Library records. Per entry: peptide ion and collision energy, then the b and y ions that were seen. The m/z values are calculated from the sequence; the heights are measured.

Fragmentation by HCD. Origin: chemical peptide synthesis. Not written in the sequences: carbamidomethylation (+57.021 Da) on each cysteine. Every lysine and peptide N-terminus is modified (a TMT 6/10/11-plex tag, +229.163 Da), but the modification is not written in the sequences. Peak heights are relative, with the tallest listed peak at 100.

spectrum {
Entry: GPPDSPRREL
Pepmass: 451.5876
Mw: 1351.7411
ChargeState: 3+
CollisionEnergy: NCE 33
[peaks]
132.102  1 y(1);
287.192  18 b(1);
335.703  2 y(5)^2;
379.219  100 y(6)^2;
384.244  9 b(2);
417.246  2 y(3);
533.786  2 y(9)^2;
596.324  63 b(4);
683.356  2 b(5)
}

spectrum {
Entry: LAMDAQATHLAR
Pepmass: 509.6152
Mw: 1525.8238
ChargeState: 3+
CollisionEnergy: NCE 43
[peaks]
175.119  23 y(1);
246.156  14 y(2);
248.653  14 y(4)^2;
299.177  3 y(5)^2;
343.254  24 b(1);
359.240  24 y(3);
414.291  50 b(2);
496.299  21 y(4);
545.332  22 b(3);
597.347  20 y(5);
660.359  100 b(4);
668.384  22 y(6);
731.396  16 b(5);
796.442  4 y(7);
859.455  6 b(6);
867.480  2 y(8);
930.492  1 b(7);
982.506  1 y(9)
}

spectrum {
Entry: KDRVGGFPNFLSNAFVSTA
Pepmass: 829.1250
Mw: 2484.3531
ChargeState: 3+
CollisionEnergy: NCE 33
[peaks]
191.103  22 y(2);
278.135  10 y(3);
609.872  12 b(7)^2;
702.455  6 b(2);
715.419  22 b(9)^2;
788.954  42 b(10)^2;
845.496  43 b(11)^2;
889.012  27 b(12)^2;
946.033  56 b(13)^2;
981.552  100 b(14)^2;
1055.086  73 b(15)^2;
1104.620  17 b(16)^2;
1148.136  6 b(17)^2
}

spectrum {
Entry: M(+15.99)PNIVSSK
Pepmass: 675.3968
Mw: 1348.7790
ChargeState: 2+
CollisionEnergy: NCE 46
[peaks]
376.276  45 y(1);
377.206  28 b(1);
463.308  53 y(2);
550.340  100 y(3);
588.301  4 b(3);
649.408  58 y(4);
701.385  1 b(4);
762.492  15 y(5);
800.454  1 b(5);
876.535  8 y(6);
887.486  3 b(6);
973.588  34 y(7)
}

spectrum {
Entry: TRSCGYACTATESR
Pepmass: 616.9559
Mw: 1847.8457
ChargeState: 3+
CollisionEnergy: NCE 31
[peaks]
175.119  17 y(1);
244.163  4 b(2)^2;
262.151  84 y(2);
287.679  4 b(3)^2;
367.694  2 b(4)^2;
391.194  3 y(3);
396.205  6 b(5)^2;
412.682  6 y(7)^2;
477.737  8 b(6)^2;
492.241  11 y(4);
513.255  11 b(7)^2;
563.278  17 y(5);
593.271  17 b(8)^2;
643.795  17 b(9)^2;
664.326  20 y(6);
679.313  22 b(10)^2;
729.837  24 b(11)^2;
794.358  100 b(12)^2;
824.357  22 y(7);
837.874  13 b(13)^2;
895.394  16 y(8);
1025.504  3 b(7);
1058.457  2 y(9)
}

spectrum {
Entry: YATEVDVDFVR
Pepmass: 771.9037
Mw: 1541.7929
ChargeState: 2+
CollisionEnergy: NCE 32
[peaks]
175.119  40 y(1);
393.234  33 b(1);
421.256  80 y(3);
464.271  20 b(2);
565.318  13 b(3);
635.351  80 y(5);
694.361  33 b(4);
750.378  13 y(6);
793.429  20 b(5);
849.446  13 y(7);
908.456  100 b(6);
978.489  7 y(8);
1007.525  13 b(7);
1079.537  20 y(9);
1122.552  93 b(8);
1150.574  47 y(10);
1269.620  20 b(9);
1368.688  20 b(10)
}

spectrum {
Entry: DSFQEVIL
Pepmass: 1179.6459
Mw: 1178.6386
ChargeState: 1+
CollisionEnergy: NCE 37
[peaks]
345.197  21 b(1);
432.229  23 b(2);
579.298  28 b(3);
707.356  49 b(4);
836.399  100 b(5);
935.467  27 b(6);
1048.551  4 b(7)
}